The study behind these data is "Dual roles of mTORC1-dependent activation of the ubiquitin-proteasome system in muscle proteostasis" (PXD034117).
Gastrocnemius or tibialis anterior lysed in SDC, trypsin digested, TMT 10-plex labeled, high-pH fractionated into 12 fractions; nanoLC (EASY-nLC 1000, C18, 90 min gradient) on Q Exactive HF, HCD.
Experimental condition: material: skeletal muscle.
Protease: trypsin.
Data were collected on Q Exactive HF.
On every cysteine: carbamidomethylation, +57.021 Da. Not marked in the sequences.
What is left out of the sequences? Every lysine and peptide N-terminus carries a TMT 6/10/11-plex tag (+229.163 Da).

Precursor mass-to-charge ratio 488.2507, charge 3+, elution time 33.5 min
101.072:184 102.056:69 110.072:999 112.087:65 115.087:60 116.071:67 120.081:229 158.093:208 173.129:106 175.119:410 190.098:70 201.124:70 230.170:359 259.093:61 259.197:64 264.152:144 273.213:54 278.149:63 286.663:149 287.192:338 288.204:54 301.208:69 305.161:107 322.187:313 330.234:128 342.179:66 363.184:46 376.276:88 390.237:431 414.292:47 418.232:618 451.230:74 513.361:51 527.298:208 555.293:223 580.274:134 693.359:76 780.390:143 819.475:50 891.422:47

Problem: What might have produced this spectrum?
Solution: GMHQSIEEFR, probability 99%

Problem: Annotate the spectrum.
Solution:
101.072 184 imm. Q
102.056 69 imm. E
110.072 999 imm. H
112.087 65 imm. R-17
115.087 60 ?
116.071 67 ?
120.081 229 imm. F
158.093 208 y1-17
173.129 106 SI-28 internal
175.119 410 y1
190.098 70 ?
201.124 70 SI internal
230.170 359 cleaved tag
259.093 61 EE internal
259.197 64 a1
264.152 144 ?
273.213 54 ?
278.149 63 b3^2+
286.663 149 ?
287.192 338 b1
288.204 54 ?
301.208 69 ?
305.161 107 y2-17
322.187 313 y2
330.234 128 ?
342.179 66 b4^2+
363.184 46 ?
376.276 88 ?
390.237 431 a2
414.292 47 ?
418.232 618 b2
451.230 74 y3
513.361 51 ?
527.298 208 a3
555.293 223 b3
580.274 134 y4
693.359 76 y5
780.390 143 y6
819.475 50 ?
891.422 47 y7-17

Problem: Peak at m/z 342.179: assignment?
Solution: You are looking at b4^2+ at m/z 342.179, which corresponds to the first 4 residues (GMHQ), charge 2+.

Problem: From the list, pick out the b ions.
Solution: b1, b2, b3 and b4.

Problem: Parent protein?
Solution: Plectin (Plec, Q9QXS1), residues 705 to 714.

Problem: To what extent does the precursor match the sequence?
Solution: The computed m/z is 488.2485; the error is therefore +4.5 ppm.